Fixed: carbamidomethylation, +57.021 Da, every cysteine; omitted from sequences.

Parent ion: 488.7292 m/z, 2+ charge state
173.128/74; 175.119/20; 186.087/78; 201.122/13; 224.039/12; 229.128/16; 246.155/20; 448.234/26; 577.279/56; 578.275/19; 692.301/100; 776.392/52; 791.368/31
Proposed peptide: ANVDEAMAR (99%)
Elemental formula: C38H65N13O15S | Calculated mass: 975.4444 Da | Bond coverage: 6 of 8 | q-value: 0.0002 | Neutral mass: 975.444 Da
Fragment annotation: [(175.119, "y1"), (246.155, "y2"), (448.234, "y4"), (577.279, "y5"), (692.301, "y6"), (791.368, "y7"), (186.087, "b2"), (229.128, "y2-17")]

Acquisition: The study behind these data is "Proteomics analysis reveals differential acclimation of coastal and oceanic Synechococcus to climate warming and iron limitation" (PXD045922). Recorded for this sample: organism: Synechococcus sp; material: cells; medium: Aquil synthetic seawater. Proteins were subjected to digestion with trypsin. Data acquired on Q Exactive.